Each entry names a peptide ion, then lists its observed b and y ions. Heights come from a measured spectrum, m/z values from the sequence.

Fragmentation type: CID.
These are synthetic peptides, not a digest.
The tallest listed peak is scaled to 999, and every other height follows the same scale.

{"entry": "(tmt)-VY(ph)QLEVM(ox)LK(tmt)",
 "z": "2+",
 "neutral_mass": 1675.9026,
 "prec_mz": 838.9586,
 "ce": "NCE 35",
 "mz_array": [329.24,376.28,489.36,572.27,636.40,700.33,735.46,813.41,864.51,942.45,977.59,1041.52,1105.65,1188.56,1301.64,1348.68],
 "intensity_array": [100,480,300,569,330,220,310,250,140,719,130,999,150,220,320,200],
 "ion": ["b1","y1","y2","b2","y3","b3","y4","b4","y5","b5","y6","b6","y7","b7","b8","y8"]}

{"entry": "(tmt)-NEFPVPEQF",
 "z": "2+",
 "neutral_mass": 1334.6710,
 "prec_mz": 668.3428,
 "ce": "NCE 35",
 "mz_array": [294.14,473.26,520.24,619.31,620.32,716.36,717.38,816.45,863.43,1042.54],
 "intensity_array": [20,10,809,20,120,110,30,999,10,40],
 "ion": ["y2","b2","y4","y5","b3","y6","b4","b5","y7","b7"]}

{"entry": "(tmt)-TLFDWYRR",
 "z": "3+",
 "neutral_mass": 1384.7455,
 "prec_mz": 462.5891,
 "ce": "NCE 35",
 "mz_array": [175.12,331.22,340.68,398.20,444.30,494.28,591.37,606.32,706.40],
 "intensity_array": [40,30,999,10,70,20,30,80,410],
 "ion": ["y1","b1","y4^2","y5^2","b2","y3","b3","b7^2","b4"]}